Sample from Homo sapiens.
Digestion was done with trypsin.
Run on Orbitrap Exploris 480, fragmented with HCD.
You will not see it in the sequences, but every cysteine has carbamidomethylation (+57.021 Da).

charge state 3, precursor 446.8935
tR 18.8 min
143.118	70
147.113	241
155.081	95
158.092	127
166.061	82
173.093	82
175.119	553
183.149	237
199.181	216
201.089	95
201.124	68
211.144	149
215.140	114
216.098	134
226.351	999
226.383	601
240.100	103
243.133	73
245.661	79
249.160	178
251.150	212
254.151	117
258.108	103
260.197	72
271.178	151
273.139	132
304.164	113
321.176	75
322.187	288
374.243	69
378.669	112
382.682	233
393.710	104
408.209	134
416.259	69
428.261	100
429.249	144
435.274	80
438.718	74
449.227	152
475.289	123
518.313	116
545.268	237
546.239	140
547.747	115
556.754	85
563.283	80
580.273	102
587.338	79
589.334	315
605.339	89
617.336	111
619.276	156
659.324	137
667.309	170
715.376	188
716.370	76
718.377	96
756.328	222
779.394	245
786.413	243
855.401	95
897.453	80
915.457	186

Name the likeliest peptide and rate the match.
LLEQVHGEEER
Confidence: 99%

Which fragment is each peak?
y1-NH3 = 158.09; y1 = 175.12; a2 = 199.18; y2 = 304.16; y6^2+ = 378.67; y9-H2O^2+ = 547.75; y9^2+ = 556.75; y5 = 619.28; y6 = 756.33; y7 = 855.40
Likely also present: IKEQCPLEAGLHSSSK (4+, m/z 446.73): y1 = 147.11; y3 = 321.18; y4 = 408.21; y5 = 545.27; b5 = 659.32; y7 = 715.38; y8 = 786.41; y9 = 915.46